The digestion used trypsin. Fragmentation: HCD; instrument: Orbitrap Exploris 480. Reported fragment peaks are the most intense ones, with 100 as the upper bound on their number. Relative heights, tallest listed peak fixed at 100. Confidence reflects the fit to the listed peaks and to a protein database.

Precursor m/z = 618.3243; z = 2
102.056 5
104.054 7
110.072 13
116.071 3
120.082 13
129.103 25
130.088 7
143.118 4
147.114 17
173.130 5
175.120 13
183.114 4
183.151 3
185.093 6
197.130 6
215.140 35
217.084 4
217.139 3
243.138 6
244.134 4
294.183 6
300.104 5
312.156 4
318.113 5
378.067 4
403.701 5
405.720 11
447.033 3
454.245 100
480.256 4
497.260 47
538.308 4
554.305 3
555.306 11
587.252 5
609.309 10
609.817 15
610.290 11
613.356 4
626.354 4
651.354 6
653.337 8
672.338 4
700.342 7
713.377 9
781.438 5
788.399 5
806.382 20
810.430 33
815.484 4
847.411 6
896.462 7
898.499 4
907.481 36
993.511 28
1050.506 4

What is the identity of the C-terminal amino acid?
Lysine, written K.

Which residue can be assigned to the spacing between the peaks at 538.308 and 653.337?
The spacing comes out at 115.029. That corresponds to aspartate (D), residue mass 115.027.

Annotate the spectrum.
102.06,a(1)
104.05,immonium M
120.08,immonium F
129.10,y(1)-H2O
130.09,y(1)-NH3
147.11,y(1)
215.14,a(2)
243.14,b(2)
294.18,y(2)
497.26,y(8)(2+)
538.31,y(4)
587.25,internal PDKDM
609.82,parent-NH3(2+)
653.34,y(5)
700.34,internal PDKDMI
781.44,y(6)
896.46,y(7)
993.51,y(8)

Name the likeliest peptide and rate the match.
ELPDKDMIFK 99%